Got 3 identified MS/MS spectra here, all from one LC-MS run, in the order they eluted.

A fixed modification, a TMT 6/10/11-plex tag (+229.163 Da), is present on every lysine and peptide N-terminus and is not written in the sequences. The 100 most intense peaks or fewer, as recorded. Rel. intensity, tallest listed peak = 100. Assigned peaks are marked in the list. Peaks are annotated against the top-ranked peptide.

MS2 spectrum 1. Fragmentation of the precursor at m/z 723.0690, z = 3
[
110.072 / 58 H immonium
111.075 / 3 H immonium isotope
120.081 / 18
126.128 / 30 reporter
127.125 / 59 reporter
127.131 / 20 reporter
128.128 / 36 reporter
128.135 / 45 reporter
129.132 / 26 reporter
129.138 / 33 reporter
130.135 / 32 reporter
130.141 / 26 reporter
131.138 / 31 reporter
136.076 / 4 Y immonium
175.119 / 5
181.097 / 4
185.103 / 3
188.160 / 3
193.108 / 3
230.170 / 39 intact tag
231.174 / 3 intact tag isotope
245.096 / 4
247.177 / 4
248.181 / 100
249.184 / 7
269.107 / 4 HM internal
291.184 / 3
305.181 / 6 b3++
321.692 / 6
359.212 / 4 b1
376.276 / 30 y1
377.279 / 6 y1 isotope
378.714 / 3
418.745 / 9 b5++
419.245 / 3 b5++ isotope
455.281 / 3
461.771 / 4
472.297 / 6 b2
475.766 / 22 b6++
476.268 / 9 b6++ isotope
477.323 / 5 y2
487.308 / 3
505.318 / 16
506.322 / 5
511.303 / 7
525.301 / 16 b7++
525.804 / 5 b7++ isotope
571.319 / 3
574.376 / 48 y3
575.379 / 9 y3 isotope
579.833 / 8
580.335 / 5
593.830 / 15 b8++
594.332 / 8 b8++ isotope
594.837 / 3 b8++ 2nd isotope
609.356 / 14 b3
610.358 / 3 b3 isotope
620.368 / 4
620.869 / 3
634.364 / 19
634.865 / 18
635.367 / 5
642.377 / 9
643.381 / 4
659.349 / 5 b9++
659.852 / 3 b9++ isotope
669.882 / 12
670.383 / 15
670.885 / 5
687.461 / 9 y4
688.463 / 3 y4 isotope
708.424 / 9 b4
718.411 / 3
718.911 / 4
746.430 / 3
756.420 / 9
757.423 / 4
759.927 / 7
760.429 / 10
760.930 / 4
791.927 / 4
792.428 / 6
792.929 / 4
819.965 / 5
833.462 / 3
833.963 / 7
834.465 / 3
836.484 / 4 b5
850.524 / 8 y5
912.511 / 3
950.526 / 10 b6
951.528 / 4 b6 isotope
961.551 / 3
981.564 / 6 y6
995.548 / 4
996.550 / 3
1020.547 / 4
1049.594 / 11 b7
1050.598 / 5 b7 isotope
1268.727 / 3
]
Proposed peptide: ELHVQNVHMYLPTK - 0.99
Matched intensity: 65%

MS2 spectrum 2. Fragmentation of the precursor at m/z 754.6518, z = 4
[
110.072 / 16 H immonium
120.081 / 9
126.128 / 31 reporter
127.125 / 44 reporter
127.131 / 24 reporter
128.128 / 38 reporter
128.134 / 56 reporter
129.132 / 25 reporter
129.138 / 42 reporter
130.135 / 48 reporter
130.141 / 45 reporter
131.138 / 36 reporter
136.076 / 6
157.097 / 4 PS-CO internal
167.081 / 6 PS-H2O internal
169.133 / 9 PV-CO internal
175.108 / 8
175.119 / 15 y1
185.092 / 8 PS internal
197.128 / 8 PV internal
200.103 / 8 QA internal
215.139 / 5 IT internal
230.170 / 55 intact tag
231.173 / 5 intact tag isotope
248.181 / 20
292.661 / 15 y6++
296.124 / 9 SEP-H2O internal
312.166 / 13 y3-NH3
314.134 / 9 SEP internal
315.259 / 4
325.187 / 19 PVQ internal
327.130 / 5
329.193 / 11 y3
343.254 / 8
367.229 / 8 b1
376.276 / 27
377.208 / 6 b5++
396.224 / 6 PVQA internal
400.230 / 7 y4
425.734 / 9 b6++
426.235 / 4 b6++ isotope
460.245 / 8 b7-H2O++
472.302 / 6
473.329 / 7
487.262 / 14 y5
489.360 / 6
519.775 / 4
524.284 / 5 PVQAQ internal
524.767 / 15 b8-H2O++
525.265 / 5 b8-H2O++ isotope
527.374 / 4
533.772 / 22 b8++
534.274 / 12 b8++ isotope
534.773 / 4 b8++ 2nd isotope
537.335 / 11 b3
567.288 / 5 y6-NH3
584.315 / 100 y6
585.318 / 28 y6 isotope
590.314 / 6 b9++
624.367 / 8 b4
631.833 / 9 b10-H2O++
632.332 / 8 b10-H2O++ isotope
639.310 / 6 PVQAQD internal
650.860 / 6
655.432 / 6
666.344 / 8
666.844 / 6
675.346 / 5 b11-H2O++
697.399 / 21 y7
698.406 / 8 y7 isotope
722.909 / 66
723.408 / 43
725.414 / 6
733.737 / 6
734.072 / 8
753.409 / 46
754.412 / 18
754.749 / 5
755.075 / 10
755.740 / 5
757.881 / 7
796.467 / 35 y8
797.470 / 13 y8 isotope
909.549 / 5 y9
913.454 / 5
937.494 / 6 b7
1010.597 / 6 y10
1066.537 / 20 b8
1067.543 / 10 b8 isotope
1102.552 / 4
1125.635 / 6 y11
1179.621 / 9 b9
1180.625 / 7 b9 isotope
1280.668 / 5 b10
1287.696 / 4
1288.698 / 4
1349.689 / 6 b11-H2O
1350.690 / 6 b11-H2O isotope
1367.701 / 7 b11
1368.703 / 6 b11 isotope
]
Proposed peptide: HGLSEPSEITSPVQAQDTIVIPSAPGR - 0.99
Matched intensity: 74%

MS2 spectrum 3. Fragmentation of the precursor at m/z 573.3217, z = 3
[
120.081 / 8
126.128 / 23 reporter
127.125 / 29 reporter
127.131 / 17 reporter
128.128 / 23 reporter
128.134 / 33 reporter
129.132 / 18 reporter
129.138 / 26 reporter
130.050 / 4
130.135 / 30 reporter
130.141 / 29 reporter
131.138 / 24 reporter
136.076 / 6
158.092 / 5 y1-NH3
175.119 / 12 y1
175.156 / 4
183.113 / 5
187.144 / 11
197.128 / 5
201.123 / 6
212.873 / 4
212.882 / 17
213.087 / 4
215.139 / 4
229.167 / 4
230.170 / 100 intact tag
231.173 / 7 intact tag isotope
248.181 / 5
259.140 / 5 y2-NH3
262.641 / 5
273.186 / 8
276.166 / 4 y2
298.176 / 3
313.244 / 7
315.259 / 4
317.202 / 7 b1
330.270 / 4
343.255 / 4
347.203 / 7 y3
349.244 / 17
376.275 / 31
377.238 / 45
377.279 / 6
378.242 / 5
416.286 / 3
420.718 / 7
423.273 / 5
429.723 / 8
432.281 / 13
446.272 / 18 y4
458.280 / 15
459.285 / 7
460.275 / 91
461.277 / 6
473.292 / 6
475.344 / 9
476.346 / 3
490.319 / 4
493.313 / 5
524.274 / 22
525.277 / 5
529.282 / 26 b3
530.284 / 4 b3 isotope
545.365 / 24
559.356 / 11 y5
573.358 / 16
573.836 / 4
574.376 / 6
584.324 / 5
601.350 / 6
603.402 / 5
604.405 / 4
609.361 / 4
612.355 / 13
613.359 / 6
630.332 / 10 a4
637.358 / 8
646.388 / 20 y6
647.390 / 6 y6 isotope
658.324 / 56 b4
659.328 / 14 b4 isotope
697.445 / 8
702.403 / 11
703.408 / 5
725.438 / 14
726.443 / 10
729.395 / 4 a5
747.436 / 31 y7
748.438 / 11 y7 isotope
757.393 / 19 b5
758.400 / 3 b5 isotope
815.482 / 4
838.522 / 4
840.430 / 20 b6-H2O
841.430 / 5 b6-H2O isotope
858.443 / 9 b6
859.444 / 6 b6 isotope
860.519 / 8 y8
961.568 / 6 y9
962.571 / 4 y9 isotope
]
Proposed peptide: SPDEVTLTSIVATR - 0.99
Matched intensity: 54%

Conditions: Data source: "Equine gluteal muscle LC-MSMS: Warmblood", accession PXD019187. The sample was obtained from Equus caballus. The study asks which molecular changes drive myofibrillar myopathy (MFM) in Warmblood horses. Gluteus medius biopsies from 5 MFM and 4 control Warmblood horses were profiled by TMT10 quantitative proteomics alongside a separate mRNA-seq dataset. Peptides were produced with trypsin as the protease. The peptides were measured on Q Exactive HF.